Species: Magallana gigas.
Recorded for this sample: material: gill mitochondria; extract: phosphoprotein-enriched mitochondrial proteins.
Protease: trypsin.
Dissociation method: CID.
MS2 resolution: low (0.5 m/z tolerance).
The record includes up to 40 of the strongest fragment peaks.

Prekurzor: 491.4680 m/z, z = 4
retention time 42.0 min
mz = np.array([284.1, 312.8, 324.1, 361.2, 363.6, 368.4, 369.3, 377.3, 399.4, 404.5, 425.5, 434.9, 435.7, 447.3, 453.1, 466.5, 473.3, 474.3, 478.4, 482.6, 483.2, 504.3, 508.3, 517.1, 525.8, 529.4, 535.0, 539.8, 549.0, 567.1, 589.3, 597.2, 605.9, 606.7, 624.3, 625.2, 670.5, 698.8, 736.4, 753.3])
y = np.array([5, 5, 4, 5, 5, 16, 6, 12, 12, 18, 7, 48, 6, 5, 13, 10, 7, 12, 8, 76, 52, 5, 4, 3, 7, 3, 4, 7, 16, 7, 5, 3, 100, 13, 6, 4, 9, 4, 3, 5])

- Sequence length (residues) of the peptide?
  Peptide length = 18 residues.

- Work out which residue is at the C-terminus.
  Arginine [R].

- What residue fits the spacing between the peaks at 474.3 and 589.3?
  The gap amounts to 115.0; the matching residue is aspartate (D) at residue mass 115.0.

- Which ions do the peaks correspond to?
  284.1	b5++
324.1	b3
361.2	y3
377.3	b7++
399.4	y7++
404.5	y11+++
434.9	y8++
453.1	b4
466.5	y13+++
474.3	y4
549.0	y10++
589.3	y5
605.9	y11++
624.3	b6
670.5	y12++
698.8	y13++
753.3	b7

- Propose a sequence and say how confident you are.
  HDAENGENDIAAHDIGER (99%)

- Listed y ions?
  y3, y4, y5, y7, y8, y10, y11, y12 and y13.